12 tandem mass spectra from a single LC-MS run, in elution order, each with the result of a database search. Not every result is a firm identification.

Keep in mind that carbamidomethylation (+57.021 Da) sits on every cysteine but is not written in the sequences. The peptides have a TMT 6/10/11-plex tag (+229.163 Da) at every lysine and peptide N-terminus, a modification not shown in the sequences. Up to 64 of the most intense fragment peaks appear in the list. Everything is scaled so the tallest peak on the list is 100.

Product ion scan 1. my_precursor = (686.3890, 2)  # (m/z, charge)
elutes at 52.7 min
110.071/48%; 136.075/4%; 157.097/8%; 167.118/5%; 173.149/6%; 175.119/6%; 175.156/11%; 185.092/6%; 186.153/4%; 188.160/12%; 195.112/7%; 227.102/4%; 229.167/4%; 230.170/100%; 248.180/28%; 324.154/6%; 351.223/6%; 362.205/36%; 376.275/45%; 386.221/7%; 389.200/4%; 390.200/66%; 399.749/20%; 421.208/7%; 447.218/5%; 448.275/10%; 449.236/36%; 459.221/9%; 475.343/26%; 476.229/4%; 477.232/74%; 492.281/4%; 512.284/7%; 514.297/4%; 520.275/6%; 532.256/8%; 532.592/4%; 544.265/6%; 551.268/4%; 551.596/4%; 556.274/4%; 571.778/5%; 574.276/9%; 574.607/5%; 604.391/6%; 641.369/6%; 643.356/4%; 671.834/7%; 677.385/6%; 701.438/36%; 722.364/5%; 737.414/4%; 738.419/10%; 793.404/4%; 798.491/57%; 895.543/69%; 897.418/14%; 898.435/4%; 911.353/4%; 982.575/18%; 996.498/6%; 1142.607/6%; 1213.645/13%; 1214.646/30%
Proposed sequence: CSPPPEVK
Confidence: 99%
Alternative assignments: none
Theoretical neutral mass: 1370.7634 Da
Precursor mass error: +0.1 ppm
From protein: Sushi domain-containing protein (G3N0S9)
Residues whose order the peaks leave open: none
Fragment assignments: 157.097: int SP-CO, 167.118: int PP-CO, 185.092: int SP, 195.112: int PP, 227.102: int PE, 230.170: tag ion, 324.154: int PPE, 351.223: y4++, 362.205: a1, 376.275: y1, 390.200: b1, 399.749: y5++, 421.208: int PPPE, 448.275: y6++, 449.236: a2, 459.221: b2-H2O, 475.343: y2, 477.232: b2, 520.275: int PPPEV, 556.274: b3-H2O, 604.391: y3, 677.385: precursor-H2O++, 701.438: y4, 798.491: y5, 895.543: y6, 982.575: y7, 996.498: b7

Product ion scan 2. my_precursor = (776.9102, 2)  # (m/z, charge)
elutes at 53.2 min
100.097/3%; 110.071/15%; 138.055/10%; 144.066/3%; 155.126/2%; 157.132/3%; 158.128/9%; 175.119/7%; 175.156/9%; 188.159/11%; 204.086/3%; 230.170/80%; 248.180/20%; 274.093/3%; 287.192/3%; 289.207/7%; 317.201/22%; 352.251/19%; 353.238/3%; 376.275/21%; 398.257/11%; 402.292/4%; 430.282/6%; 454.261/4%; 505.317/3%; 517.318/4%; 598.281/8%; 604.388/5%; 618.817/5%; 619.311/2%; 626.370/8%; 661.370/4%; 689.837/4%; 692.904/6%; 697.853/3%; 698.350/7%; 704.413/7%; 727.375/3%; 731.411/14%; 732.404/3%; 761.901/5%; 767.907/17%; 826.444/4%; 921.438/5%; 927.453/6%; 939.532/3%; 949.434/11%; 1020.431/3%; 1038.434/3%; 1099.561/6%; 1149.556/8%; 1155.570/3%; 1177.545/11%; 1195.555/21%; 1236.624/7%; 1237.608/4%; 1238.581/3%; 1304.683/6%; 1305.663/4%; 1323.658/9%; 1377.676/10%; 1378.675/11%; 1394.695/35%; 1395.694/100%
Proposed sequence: SHCIAEVEK with a sodium ion in place of a proton (+21.982 Da) (unlocalised)
Confidence: 90%
Alternative assignments: none
From protein: Albumin (ALB, P02769)
Fragment assignments: 110.071: immonium H, 230.170: tag ion, 289.207: a1, 317.201: b1, 376.275: y1, 454.261: b2, 618.817: y8++, 626.370: y3, 727.375: b4, 767.907: precursor-H2O++, 826.444: y5, 927.453: b6, 939.532: y6, 1099.561: y7, 1149.556: a8, 1177.545: b8, 1236.624: y8

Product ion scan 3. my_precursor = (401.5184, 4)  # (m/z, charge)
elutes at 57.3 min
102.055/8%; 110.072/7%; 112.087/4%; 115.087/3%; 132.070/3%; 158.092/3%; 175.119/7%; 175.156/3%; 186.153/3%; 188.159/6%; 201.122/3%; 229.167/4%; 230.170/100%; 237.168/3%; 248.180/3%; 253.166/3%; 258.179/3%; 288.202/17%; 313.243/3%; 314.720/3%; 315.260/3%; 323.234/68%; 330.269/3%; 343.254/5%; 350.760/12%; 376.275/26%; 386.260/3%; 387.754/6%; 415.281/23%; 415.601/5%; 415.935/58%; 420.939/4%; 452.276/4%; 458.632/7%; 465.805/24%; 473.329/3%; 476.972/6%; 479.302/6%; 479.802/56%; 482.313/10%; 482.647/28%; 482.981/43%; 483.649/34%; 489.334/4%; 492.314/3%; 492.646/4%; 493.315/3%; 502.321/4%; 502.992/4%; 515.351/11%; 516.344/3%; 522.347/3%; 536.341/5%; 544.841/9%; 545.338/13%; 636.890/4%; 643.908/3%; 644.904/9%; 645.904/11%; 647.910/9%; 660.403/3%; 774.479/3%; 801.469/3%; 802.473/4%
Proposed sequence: LKEEIRK
Confidence: 90%
Alternative assignments: none
Theoretical neutral mass: 1602.0437 Da
Precursor mass error: +0.5 ppm
Residues whose order the peaks leave open: none
Fragment assignments: 102.055: immonium E, 112.087: immonium R-NH3, 230.170: tag ion, 258.179: y2-NH3++, 314.720: y3-NH3++, 315.260: a1, 323.234: y3++, 343.254: b1, 350.760: b2++, 376.275: y1, 387.754: y4++, 415.281: b3++, 420.939: y6+++, 452.276: y5++, 479.802: b4++, 515.351: y2-NH3, 536.341: b5++

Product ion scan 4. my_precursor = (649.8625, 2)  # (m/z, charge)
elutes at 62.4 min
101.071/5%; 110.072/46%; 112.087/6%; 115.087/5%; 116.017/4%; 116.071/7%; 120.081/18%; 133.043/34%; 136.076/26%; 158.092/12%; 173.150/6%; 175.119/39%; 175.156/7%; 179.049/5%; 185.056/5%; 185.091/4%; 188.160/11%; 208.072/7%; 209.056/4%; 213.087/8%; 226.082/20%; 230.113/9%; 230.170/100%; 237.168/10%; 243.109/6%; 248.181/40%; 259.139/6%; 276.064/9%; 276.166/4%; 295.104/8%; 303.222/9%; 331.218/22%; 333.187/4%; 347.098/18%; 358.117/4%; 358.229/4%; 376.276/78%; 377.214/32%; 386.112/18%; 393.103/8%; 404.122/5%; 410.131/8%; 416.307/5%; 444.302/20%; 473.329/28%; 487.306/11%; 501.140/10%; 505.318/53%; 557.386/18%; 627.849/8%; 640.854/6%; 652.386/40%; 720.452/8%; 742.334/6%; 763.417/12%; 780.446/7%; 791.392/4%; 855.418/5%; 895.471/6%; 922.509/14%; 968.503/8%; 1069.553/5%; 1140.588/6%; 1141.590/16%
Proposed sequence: TLIYSDTTR
Confidence: 75%
Alternative assignments: none
Fragment assignments: 112.087: immonium R-NH3, 136.076: immonium Y, 158.092: y1-NH3, 175.119: y1, 230.170: tag ion, 259.139: y2-NH3, 276.166: y2, 303.222: a1, 331.218: b1, 377.214: y3, 416.307: a2, 444.302: b2, 557.386: b3, 640.854: precursor-H2O++, 720.452: b4, 742.334: y6, 855.418: y7, 922.509: b6, 968.503: y8

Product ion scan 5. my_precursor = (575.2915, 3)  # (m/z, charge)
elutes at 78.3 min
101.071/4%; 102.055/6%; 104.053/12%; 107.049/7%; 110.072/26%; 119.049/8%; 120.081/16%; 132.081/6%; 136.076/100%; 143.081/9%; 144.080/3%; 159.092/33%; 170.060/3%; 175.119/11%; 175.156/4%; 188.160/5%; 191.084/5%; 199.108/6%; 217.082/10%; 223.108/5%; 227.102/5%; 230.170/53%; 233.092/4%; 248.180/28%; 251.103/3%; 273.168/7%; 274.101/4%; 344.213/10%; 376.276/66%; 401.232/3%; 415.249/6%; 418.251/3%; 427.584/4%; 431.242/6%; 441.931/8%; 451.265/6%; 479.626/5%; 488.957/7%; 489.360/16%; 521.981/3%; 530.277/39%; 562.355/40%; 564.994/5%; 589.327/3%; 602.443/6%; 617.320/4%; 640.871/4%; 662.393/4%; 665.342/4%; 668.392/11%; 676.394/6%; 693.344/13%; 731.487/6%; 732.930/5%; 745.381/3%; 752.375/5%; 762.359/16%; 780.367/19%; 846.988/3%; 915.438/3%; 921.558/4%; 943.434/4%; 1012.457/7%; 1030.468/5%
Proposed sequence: NADYSYSMWK selected as M+1
Confidence: 99%
Alternative assignments: none
Theoretical neutral mass: 1721.8489 Da
From protein: Complement component 5 (C5, A0A0F6QMJ3)
Residues whose order the peaks leave open: none
Fragment assignments: 104.053: immonium M, 136.076: immonium Y, 159.092: immonium W, 223.108: int YS-CO, 230.170: tag ion, 233.092: int YS-H2O, 251.103: int YS, 273.168: y2-NH3++, 344.213: b1, 376.276: y1, 415.249: b2, 530.277: b3, 562.355: y2, 665.342: a4, 693.344: b4, 752.375: a5, 762.359: b5-H2O, 780.367: b5, 915.438: a6, 943.434: b6, 1012.457: b7-H2O, 1030.468: b7

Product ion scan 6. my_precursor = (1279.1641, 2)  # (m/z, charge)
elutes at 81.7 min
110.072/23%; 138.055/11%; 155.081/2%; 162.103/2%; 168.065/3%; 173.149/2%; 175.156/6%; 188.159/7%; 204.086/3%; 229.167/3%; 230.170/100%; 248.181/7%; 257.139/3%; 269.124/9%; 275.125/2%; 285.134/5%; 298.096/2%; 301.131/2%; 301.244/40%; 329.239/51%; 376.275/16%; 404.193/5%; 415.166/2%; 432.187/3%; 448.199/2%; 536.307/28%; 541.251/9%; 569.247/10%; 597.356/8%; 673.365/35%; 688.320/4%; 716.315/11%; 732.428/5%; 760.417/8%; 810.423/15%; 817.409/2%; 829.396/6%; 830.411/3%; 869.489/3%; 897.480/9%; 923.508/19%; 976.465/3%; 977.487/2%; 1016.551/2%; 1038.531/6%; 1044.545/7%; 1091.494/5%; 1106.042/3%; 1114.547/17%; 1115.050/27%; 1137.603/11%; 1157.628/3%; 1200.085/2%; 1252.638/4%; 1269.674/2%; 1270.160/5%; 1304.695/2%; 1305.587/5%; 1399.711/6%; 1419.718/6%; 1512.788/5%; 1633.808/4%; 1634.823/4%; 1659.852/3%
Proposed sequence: VPGNYHFLFDVDLHHCK selected as M+1
Confidence: 99%
Alternative assignments: none
Theoretical neutral mass: 2555.3149 Da
From protein: Protein HP-20 homolog (Q2KIT0)
Residues whose order the peaks leave open: P2-N4
Fragment assignments: 110.072: immonium H, 155.081: int PG, 230.170: tag ion, 257.139: int HF-CO, 269.124: int PGN, 275.125: int HH, 285.134: int HF, 298.096: int HC, 301.131: int YH, 301.244: a1, 329.239: b1, 376.275: y1, 432.187: int PGNY, 448.199: int YHF, 536.307: y2, 569.247: int PGNYH, 597.356: b4, 673.365: y3, 716.315: int PGNYHF, 732.428: a5, 760.417: b5, 810.423: y4, 817.409: b12++, 897.480: b6, 923.508: y5, 1016.551: a7, 1038.531: y6, 1044.545: b7, 1106.042: y16-NH3++, 1114.547: y16++, 1115.050: y16++ isotope, 1137.603: y7, 1157.628: b8, 1252.638: y8, 1270.160: precursor-NH3++, 1304.695: b9, 1419.718: b10, 1512.788: y10, 1633.808: b12, 1634.823: b12 isotope, 1659.852: y11

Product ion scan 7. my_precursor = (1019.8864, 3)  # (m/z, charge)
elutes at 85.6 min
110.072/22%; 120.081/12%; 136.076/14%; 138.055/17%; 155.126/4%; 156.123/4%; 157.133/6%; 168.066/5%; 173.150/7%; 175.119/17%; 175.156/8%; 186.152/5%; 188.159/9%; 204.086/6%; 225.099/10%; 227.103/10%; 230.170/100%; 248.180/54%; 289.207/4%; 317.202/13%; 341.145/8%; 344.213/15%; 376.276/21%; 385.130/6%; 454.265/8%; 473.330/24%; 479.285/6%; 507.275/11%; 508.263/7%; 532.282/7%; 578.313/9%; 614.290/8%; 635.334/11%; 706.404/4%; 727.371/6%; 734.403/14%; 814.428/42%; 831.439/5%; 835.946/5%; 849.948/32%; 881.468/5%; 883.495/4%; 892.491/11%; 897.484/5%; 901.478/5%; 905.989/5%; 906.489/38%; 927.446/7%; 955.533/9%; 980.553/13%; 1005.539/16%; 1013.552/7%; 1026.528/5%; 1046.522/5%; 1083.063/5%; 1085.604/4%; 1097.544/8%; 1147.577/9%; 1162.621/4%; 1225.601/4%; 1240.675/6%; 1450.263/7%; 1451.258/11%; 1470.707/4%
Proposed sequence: NYAGVFTDAGLTLKTSQGLETQQR selected as M+1
Confidence: 99%
Alternative assignments: none
Theoretical neutral mass: 3055.6344 Da
From protein: Complement C3 (C3, Q2UVX4)
Residues whose order the peaks leave open: T7-D8, A9-G10, L11-K14, S16-E20, T21-Q23
Fragment assignments: 120.081: immonium F, 136.076: immonium Y, 175.119: y1, 230.170: tag ion, 344.213: b1, 479.285: a2, 507.275: b2, 532.282: y4, 578.313: b3, 635.334: b4, 706.404: a5, 734.403: b5, 881.468: b6, 955.533: b14++, 980.553: y16++, 1013.552: precursor-H2O+++, 1046.522: y9, 1097.544: b8, 1147.577: y10, 1225.601: b10

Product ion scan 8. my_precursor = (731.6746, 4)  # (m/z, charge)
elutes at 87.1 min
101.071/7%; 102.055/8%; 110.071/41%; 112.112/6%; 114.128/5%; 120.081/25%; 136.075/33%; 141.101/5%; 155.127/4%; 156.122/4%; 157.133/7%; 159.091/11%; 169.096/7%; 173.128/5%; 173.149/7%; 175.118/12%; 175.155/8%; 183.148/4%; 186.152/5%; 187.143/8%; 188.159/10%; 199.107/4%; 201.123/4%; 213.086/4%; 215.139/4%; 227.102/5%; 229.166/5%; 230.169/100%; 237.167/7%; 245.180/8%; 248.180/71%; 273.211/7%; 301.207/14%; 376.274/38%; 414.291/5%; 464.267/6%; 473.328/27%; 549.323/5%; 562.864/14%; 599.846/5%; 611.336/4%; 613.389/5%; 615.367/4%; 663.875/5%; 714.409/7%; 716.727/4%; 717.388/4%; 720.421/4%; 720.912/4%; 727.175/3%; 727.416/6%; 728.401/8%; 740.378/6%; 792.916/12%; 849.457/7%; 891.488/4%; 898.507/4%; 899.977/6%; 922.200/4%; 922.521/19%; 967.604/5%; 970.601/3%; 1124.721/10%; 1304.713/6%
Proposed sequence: AYFEKTQEELTPFFKK selected as M+1
Confidence: 99%
Alternative assignments: none
Theoretical neutral mass: 2921.6714 Da
From protein: Apolipoprotein A-II (APOA2, P81644)
Residues whose order the peaks leave open: P12-F14
Fragment assignments: 101.071: immonium Q, 102.055: immonium E, 120.081: immonium F, 136.075: immonium Y, 230.169: tag ion, 245.180: y2+++, 273.211: a1, 301.207: b1, 376.274: y1, 464.267: b2, 549.323: b5++, 562.864: y5++, 599.846: b6++, 611.336: b3, 613.389: y6++, 663.875: b7++, 728.401: b8++, 740.378: b4, 792.916: b9++, 849.457: b10++, 899.977: b11++, 1124.721: y5

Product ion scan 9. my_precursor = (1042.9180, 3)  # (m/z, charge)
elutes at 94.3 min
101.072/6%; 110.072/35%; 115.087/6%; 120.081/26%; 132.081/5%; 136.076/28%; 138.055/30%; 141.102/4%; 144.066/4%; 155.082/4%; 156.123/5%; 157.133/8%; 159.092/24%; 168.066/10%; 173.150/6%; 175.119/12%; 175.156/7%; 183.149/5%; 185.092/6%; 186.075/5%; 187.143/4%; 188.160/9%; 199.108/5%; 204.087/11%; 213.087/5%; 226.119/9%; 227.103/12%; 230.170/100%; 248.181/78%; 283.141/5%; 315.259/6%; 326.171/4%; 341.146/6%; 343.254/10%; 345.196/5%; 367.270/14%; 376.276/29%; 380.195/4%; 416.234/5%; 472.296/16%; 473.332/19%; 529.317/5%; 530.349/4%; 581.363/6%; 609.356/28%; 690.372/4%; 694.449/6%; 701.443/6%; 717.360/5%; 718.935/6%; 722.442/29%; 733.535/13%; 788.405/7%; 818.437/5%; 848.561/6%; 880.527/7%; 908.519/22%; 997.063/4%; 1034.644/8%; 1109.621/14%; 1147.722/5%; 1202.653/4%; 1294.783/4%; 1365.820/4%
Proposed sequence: IEHLWPQGPSTVDAAFLWDKK selected as M+1
Confidence: 99%
Alternative assignments: none
Theoretical neutral mass: 3124.7318 Da
From protein: Hemopexin (HPX, Q3SZV7)
Residues whose order the peaks leave open: P6-Q7, G8-D13
Fragment assignments: 101.072: immonium Q, 110.072: immonium H, 120.081: immonium F, 159.092: immonium W, 230.170: tag ion, 283.141: int PQG, 315.259: a1, 343.254: b1, 367.270: y2++, 376.276: y1, 380.195: int EHL, 472.296: b2, 581.363: a3, 609.356: b3, 694.449: a4, 718.935: y8++, 722.442: b4, 733.535: y2, 848.561: y3, 880.527: a5, 908.519: b5, 997.063: y14++, 1034.644: y4, 1109.621: y16++, 1147.722: y5, 1202.653: y17++, 1294.783: y6, 1365.820: y7

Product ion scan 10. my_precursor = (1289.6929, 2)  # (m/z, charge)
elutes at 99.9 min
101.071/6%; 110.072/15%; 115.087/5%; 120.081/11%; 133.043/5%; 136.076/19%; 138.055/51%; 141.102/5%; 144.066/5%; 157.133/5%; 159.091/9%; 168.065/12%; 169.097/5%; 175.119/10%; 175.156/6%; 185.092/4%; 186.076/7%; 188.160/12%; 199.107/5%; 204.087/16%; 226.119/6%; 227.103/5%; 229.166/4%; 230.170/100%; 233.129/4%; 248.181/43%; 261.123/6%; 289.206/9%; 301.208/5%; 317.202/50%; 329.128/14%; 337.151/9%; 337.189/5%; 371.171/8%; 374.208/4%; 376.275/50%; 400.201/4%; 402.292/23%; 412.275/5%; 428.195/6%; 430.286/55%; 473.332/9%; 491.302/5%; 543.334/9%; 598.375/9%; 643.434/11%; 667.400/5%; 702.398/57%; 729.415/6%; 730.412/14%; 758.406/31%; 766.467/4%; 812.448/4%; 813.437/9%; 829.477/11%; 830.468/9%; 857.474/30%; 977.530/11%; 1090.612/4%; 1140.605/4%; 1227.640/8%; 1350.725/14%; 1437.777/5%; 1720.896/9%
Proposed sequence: SIPACVPWSPYLFQPNDK selected as M+1
Confidence: 99%
Alternative assignments: none
Theoretical neutral mass: 2576.3503 Da
From protein: Complement factor I (CFI, A0A3Q1MIF4)
Residues whose order the peaks leave open: P3-A4, P7-W8, P10-Y11, F13-Q14, P15-N16
Fragment assignments: 101.071: immonium Q, 120.081: immonium F, 133.043: immonium C(cam), 136.076: immonium Y, 141.102: int PA-CO, 159.091: immonium W, 169.097: int PA, 185.092: int SP, 226.119: int QP, 230.170: tag ion, 233.129: int PY-CO, 261.123: int PY, 289.206: a1, 317.202: b1, 329.128: int PAC, 371.171: int PWS, 374.208: int PYL, 376.275: y1, 402.292: a2, 412.275: b2-H2O, 428.195: int PACV, 430.286: b2, 491.302: y2, 598.375: b4, 702.398: y4, 730.412: a5, 758.406: b5, 812.448: y5-H2O, 813.437: y5-NH3, 829.477: a6, 857.474: b6, 977.530: y6, 1090.612: y7, 1140.605: b8, 1227.640: b9, 1350.725: y9, 1720.896: y12

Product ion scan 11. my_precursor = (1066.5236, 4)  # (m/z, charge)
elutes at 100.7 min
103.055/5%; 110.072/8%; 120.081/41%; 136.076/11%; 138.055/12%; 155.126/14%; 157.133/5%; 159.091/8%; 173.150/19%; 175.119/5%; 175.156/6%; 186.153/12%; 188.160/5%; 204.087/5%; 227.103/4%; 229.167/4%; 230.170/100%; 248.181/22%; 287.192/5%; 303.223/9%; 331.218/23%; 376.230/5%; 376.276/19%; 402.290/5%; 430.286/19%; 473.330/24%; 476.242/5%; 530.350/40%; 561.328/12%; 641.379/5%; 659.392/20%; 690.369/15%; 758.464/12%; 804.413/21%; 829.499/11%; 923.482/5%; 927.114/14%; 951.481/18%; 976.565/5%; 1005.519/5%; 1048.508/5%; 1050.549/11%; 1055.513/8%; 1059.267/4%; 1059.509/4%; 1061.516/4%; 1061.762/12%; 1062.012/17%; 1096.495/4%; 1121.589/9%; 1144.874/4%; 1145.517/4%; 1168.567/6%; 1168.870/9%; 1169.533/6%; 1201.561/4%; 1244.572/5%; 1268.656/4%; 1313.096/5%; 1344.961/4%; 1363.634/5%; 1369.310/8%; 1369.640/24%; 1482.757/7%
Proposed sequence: TVMENFVAFVDKCCAADDKEACFAVEGPK and a calcium ion in place of two protons (+37.947 Da), position not fixed by the fragments
Confidence: 90%
Alternative assignments: none
From protein: Albumin (ALB, P02769)
Fragment assignments: 120.081: immonium F, 230.170: tag ion, 303.223: a1, 331.218: b1, 376.276: y1, 402.290: a2, 430.286: b2, 473.330: y2, 530.350: y3, 561.328: b3, 641.379: y4-H2O, 659.392: y4, 690.369: b4, 758.464: y5, 804.413: b5, 829.499: y6, 923.482: a6, 951.481: b6, 976.565: y7, 1050.549: b7, 1062.012: precursor-H2O++++, 1121.589: b8, 1268.656: b9, 1482.757: b11

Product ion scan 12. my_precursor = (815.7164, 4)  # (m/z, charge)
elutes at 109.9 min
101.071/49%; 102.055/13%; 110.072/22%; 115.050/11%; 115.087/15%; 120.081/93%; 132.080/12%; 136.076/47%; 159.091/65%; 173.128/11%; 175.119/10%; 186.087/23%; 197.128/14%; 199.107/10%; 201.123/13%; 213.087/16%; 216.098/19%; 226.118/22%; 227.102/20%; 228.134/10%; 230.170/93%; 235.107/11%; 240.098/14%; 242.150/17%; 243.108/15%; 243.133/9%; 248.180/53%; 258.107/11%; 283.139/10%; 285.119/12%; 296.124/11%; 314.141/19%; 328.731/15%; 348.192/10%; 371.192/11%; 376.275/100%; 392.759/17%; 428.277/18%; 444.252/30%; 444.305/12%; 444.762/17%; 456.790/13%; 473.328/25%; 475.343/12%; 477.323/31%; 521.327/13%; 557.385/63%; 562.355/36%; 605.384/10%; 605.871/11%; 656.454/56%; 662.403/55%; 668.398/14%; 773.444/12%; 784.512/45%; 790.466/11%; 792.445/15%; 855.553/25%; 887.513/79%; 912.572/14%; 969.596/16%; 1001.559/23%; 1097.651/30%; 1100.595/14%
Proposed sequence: TLLVQAGGQIEQISQSFLLNPQGQTK selected as M+3
Confidence: 95%
Alternative assignments: none
Theoretical neutral mass: 3255.8233 Da
From protein: Complement C3 (LOC528040, E1B805)
Residues whose order the peaks leave open: T1-L2, I10-L19
Fragment assignments: 101.071: immonium Q, 102.055: immonium E, 115.050: int GG, 120.081: immonium F, 173.128: int IS-CO, 186.087: int GQ, 201.123: int IS, 216.098: int SQ, 226.118: int PQ, 228.134: int VQ, 230.170: tag ion, 235.107: int SF, 240.098: int EQ-H2O, 242.150: int QI, 243.108: int GGQ, 243.133: int IE, 258.107: int EQ, 283.139: int PQG, 348.192: int SFL, 371.192: int QIE, 376.275: y1, 444.305: b2, 477.323: y2, 557.385: b3, 605.384: y3, 656.454: b4, 662.403: y4, 773.444: y5-NH3, 784.512: b5, 790.466: y5, 855.553: b6, 887.513: y6, 912.572: b7, 969.596: b8, 1001.559: y7, 1097.651: b9

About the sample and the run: The biological material was derived from Bos taurus. BCA protein assay; 35 µg protein reduced (DTT), alkylated (IAA), acetone-precipitated, trypsin-digested; TMT sixplex labelling with pooled internal standard; DDA LC-MS/MS on Q Exactive. Cleavage enzyme: trypsin. The instrument used was Q Exactive.